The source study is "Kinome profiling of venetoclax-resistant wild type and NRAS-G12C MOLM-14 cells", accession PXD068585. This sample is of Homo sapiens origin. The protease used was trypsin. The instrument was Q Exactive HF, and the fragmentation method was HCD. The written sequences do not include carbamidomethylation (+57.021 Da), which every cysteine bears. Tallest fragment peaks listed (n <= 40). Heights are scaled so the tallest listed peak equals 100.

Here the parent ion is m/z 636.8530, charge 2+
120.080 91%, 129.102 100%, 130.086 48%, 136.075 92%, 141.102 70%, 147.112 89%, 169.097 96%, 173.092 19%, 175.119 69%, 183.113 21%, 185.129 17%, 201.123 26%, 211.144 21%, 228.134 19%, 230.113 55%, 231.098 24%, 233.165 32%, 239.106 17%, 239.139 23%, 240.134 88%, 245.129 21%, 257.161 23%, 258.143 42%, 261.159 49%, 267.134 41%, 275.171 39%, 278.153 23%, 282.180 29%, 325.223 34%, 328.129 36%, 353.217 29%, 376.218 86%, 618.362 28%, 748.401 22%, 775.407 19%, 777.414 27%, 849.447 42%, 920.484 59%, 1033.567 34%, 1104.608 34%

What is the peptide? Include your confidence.
1. APALATGNTVVMK 99%

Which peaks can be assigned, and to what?
129.10 y1-H2O+, 130.09 y1-NH3+, 141.10 a2+, 147.11 y1+, 169.10 b2+, 230.11 int. ATG, 240.13 b3+, 278.15 y2+, 282.18 int. PAL, 325.22 a4+, 353.22 b4+, 748.40 y7+, 849.45 y8+, 920.48 y9+, 1033.57 y10+, 1104.61 y11+

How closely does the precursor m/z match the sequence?
A theoretical m/z of 636.8527 puts the error at +0.5 ppm.

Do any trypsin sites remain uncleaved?
No missed cleavages.

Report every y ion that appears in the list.
y1, y2, y7, y8, y9, y10 and y11.